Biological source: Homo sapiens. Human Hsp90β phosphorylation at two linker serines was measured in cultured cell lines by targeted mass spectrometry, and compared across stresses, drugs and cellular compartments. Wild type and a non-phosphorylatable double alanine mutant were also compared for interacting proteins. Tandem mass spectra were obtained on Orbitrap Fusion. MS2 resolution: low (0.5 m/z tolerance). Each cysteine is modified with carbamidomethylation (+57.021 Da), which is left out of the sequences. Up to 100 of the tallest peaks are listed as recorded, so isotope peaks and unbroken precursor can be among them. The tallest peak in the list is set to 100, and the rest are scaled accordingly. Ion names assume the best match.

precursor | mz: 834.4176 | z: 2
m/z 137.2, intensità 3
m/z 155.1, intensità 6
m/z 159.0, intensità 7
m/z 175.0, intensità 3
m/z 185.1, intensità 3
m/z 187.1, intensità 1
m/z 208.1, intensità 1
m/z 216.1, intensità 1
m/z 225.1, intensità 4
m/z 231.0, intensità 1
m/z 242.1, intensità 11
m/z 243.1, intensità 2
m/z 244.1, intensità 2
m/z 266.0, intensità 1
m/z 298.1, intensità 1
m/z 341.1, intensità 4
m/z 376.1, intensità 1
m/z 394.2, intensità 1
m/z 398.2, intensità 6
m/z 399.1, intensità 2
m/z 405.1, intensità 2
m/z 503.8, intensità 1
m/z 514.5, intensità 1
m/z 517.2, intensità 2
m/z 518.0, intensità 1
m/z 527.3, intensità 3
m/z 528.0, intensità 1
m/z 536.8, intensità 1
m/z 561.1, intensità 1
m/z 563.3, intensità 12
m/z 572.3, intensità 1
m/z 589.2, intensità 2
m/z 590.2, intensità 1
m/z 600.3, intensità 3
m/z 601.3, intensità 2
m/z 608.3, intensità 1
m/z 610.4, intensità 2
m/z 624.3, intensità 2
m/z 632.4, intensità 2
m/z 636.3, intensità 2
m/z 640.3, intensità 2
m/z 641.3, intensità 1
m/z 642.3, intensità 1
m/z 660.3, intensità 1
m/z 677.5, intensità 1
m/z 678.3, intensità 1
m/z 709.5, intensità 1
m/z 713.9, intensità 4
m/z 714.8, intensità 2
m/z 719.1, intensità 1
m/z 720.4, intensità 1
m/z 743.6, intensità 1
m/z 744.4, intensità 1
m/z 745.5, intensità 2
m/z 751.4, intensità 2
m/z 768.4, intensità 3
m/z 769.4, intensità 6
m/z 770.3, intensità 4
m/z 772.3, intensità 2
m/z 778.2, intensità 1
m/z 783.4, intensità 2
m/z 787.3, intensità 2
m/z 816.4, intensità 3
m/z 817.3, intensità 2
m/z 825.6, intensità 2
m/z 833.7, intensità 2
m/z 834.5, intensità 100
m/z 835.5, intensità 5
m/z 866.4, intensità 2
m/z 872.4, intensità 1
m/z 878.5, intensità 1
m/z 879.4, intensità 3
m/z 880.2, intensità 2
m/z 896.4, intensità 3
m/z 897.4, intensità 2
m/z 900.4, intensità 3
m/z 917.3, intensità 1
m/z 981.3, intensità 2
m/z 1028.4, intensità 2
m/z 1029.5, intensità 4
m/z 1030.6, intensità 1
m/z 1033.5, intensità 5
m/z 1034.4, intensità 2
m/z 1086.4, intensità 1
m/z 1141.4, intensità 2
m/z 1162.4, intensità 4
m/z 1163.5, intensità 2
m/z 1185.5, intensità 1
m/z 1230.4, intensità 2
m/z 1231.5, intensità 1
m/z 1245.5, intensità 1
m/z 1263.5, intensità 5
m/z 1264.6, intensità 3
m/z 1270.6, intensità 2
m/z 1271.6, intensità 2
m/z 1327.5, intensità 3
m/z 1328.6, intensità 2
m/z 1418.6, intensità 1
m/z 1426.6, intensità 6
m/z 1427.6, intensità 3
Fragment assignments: 155.1 y1+, 341.1 y2+, 398.2 y3+, 527.3 y4+, 640.3 y5+, 768.4 y6+, 896.4 y7+, 1033.5 y8+, 517.2 y8++, 1162.4 y9+, 1263.5 y10+, 632.4 y10++, 1426.6 y11+, 713.9 y11++, 242.1 b2+, 405.1 b3+, 772.3 b6+, 900.4 b7+, 1028.4 b8+, 1270.6 b10+, 1327.5 b11+, 751.4 y6-NH3+, 879.4 y7-NH3+, 225.1 b2-NH3+, 744.4 a6+, 872.4 a7+, 825.6 precursor-H2O++, 159.0 immonium W, 399.1 y3+ isotope, 880.2 y7-NH3+ isotope, 897.4 y7+ isotope, 1034.4 y8+ isotope, 1163.5 y9+ isotope, 1264.6 y10+ isotope, 1328.6 b11+ isotope, 1427.6 y11+ isotope
Shortlist: {"LQYTEHQQLEGWK(+8.01)": "99%"}
Elemental formula: C69[13C]6H110N18[15N]2O23
Protein match: Upstream-binding protein 1 (UBP1, Q9NZI7)